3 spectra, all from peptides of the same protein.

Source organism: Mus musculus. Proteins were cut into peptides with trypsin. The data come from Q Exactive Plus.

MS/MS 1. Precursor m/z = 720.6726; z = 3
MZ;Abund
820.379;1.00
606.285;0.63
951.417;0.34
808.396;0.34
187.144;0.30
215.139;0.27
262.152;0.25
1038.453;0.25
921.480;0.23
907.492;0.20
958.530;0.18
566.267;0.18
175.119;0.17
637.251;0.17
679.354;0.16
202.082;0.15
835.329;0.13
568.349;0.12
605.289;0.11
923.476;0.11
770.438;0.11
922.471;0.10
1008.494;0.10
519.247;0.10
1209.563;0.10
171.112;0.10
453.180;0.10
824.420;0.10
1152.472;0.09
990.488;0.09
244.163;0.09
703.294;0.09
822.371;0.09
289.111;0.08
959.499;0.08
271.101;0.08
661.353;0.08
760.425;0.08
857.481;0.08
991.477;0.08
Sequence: GSGNHLLELSNSMVDSQESR, probability 99%
Peak annotations: 820.379 = y7 | 606.285 = y5 | 951.417 = y8 | 808.396 = b8 | 262.152 = y2 | 1038.453 = y9 | 921.480 = b9 | 566.267 = b6 | 175.119 = y1 | 679.354 = b7 | 202.082 = b3 | 605.289 = b12^2+ | 519.247 = y4 | 453.180 = b5 | 990.488 = b10-H2O | 703.294 = y6-H2O | 991.477 = b10-NH3

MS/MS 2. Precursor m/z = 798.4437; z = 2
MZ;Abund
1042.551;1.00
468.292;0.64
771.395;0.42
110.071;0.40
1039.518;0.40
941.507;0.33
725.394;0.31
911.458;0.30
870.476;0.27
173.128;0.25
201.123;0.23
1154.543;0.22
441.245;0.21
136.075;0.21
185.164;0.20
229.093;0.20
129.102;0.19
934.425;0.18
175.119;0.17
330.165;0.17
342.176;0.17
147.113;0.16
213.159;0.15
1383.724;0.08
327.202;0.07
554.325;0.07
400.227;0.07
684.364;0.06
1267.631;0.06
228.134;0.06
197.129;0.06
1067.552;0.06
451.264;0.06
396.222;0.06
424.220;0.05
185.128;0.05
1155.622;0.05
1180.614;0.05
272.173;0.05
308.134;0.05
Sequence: VINNITAVSSEPPVR, probability 99%
Peak annotations: 1042.551 = y10 | 468.292 = y4 | 771.395 = y7 | 941.507 = y9 | 870.476 = y8 | 441.245 = b4 | 185.164 = a2 | 229.093 = internal-NN | 175.119 = y1 | 342.176 = internal-INN | 213.159 = b2 | 1383.724 = y13 | 327.202 = b3 | 554.325 = b5 | 684.364 = y6 | 228.134 = internal-IN | 197.129 = internal-PV | 451.264 = y4-NH3 | 424.220 = b4-NH3 | 1155.622 = y11

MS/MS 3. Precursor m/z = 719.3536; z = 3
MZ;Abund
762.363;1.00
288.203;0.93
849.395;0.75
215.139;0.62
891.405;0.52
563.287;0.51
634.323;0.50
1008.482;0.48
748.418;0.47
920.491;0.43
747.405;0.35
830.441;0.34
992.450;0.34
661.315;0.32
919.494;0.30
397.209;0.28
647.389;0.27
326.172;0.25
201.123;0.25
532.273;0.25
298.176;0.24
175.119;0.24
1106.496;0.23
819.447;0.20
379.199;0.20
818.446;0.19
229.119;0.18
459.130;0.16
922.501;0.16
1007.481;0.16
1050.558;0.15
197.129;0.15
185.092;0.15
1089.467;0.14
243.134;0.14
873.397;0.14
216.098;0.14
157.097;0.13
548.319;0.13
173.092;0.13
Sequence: SPLIHVTSSQNTETEEDLR, probability 99%
Peak annotations: 762.363 = y6 | 288.203 = y2 | 891.405 = y7 | 992.450 = y8 | 661.315 = y5 | 647.389 = b6 | 201.123 = internal-VT | 532.273 = y4 | 298.176 = b3 | 175.119 = y1 | 1106.496 = y9 | 229.119 = internal-DL | 922.501 = b9 | 1050.558 = b10 | 185.092 = b2 | 1089.467 = y9-NH3 | 873.397 = y15^2+ | 216.098 = internal-SQ | 157.097 = a2 | 548.319 = b5

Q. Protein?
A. G protein-regulated inducer of neurite outgrowth 3 (Gprin3, Q8BWS5).

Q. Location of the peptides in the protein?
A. VINNITAVSSEPPVR (218-232), GSGNHLLELSNSMVDSQESR (358-377), SPLIHVTSSQNTETEEDLR (414-432).

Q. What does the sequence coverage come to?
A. They cover 54 of 763 residues (7%).